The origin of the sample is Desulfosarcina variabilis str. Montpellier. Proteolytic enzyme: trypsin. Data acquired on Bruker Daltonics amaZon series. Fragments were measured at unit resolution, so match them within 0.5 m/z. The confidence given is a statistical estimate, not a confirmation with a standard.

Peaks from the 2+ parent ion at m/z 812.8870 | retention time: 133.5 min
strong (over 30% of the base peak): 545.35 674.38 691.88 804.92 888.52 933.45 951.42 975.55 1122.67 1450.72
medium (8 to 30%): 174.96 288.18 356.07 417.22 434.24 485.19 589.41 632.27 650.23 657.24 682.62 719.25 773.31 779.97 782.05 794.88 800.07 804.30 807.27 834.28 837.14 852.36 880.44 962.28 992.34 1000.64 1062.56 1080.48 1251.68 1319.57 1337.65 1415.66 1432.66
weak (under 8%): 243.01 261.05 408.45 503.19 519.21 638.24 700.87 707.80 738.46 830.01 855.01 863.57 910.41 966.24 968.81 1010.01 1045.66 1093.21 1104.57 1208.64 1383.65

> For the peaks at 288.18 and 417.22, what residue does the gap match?
The distance between the peaks is 129.04, which fits the residue mass of glutamate (E), 129.04.

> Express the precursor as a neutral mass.
In daltons, 1623.759, from (m/z − 1.00728) × 2.

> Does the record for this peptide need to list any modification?
No, nothing to report.

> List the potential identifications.
EIMEFSDVEKEIR
How sure: 99%
Other possibilities: -

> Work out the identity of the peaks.
243.01 b(2); 288.18 y(2); 356.07 b(3)-H2O; 417.22 y(3); 485.19 b(4)-H2O; 503.19 b(4); 545.35 y(4); 632.27 b(5)-H2O; 650.23 b(5); 674.38 y(5); 691.88 y(11)^2+; 719.25 b(6)-H2O; 834.28 b(7)-H2O; 852.36 b(7); 888.52 y(7); 933.45 b(8)-H2O; 951.42 b(8); 975.55 y(8); 1080.48 b(9); 1104.57 y(9)-H2O; 1122.67 y(9); 1208.64 b(10); 1251.68 y(10); 1319.57 b(11)-H2O; 1337.65 b(11); 1432.66 b(12)-H2O; 1450.72 b(12)

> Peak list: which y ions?
y2, y3, y4, y5, y7, y8, y9, y10 and y11.